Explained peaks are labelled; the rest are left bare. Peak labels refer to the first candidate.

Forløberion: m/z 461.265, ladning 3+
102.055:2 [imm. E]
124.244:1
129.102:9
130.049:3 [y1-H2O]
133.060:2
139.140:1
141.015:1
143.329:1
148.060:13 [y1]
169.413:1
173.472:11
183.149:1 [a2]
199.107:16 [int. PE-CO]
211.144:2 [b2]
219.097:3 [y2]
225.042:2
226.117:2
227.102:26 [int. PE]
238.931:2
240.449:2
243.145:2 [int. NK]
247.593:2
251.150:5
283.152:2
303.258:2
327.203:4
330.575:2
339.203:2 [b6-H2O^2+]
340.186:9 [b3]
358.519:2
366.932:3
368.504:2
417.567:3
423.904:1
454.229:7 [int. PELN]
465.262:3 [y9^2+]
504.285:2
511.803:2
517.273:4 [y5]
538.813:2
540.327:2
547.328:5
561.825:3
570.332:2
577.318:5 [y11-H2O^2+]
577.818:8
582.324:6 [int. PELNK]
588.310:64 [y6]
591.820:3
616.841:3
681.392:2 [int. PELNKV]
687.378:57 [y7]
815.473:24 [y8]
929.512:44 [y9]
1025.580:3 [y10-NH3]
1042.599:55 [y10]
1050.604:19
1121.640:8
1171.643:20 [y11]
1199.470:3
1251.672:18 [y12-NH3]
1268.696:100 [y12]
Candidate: IPELNKVARAAAE (0.99)
Molecular formula: C60H104N18O19
Bonds covered: 10 of 12
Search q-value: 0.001
Source protein: Transferrin receptor protein 1 (TFRC, P02786)
Residues: 580-592

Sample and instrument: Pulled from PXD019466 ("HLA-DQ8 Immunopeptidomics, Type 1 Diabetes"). Material from Homo sapiens was analysed. No digest: the peptides were measured without adding a protease. Instrument = Orbitrap Fusion.